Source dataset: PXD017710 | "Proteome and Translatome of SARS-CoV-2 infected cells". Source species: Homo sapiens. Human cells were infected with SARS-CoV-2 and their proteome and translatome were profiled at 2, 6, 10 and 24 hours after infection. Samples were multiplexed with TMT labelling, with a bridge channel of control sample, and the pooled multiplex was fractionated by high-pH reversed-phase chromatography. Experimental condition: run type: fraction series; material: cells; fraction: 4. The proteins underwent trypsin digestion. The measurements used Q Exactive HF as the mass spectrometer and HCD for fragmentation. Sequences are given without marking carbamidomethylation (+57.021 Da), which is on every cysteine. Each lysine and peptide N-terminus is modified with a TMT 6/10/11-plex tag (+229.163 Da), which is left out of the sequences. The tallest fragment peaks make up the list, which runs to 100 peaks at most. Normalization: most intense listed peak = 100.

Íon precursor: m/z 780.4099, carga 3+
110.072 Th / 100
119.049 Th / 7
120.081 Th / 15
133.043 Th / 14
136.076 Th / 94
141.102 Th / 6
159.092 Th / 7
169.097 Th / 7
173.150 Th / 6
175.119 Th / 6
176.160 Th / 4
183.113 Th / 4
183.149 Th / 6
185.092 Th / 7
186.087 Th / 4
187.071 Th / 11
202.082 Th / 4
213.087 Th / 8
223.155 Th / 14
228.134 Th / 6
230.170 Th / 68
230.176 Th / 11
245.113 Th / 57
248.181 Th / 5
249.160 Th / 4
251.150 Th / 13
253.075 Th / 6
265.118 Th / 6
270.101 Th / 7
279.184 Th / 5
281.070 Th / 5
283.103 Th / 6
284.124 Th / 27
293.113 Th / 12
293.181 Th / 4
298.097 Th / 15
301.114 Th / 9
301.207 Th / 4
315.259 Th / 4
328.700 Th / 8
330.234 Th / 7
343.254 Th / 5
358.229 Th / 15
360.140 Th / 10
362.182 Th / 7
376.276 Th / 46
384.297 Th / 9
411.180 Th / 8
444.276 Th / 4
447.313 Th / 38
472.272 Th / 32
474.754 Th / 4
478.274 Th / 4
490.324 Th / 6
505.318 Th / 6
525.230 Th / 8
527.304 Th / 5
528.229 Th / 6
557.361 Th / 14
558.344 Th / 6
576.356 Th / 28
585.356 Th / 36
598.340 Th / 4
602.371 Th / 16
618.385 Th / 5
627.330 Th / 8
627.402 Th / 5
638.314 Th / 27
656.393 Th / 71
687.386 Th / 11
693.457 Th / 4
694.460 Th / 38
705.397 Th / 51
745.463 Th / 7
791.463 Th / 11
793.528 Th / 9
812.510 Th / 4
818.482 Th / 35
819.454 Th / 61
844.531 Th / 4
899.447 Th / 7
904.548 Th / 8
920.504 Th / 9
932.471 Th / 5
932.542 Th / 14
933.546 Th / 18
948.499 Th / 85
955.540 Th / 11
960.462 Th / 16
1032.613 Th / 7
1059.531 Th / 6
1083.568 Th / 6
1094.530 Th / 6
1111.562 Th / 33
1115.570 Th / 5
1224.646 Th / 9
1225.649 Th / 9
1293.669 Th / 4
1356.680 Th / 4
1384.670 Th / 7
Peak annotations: 110.072 [immonium H], 133.043 [immonium C(cam)], 136.076 [immonium Y], 223.155 [internal-HL-CO], 228.134 [internal-NI], 230.170 [cleaved tag], 251.150 [internal-HL], 265.118 [internal-YE-CO], 270.101 [internal-CH-CO], 293.113 [internal-YE], 298.097 [internal-CH], 330.234 [a(1)], 358.229 [b(1)], 376.276 [y(1)], 411.180 [internal-LCH], 444.276 [a(2)], 447.313 [y(2)], 472.272 [b(2)], 478.274 [y(6)++], 557.361 [a(3)], 558.344 [y(3)-H2O], 576.356 [y(3)], 585.356 [b(3)], 656.393 [b(4)], 687.386 [y(4)-H2O], 705.397 [y(4)], 791.463 [a(5)], 818.482 [y(5)], 819.454 [b(5)], 920.504 [a(6)], 948.499 [b(6)], 955.540 [y(6)], 1083.568 [a(7)], 1094.530 [b(7)-NH3], 1111.562 [b(7)], 1115.570 [y(7)], 1224.646 [b(8)], 1225.649 [b(8) 13C], 1356.680 [a(9)], 1384.670 [b(9)]
Rank 1: QNIAYEYLCHLEEAK
Chance of being right: 99%
Not ruled out: none
Monoisotopic mass: 2338.2033 Da
Matched intensity: 65%
Bonds covered: 14 of 14
Source protein: Ras GTPase-activating-like protein IQGAP2 (IQGAP2, Q13576)
Position in protein: 34-48
Protein's organism: Homo sapiens
Order not fixed by the main ion series: none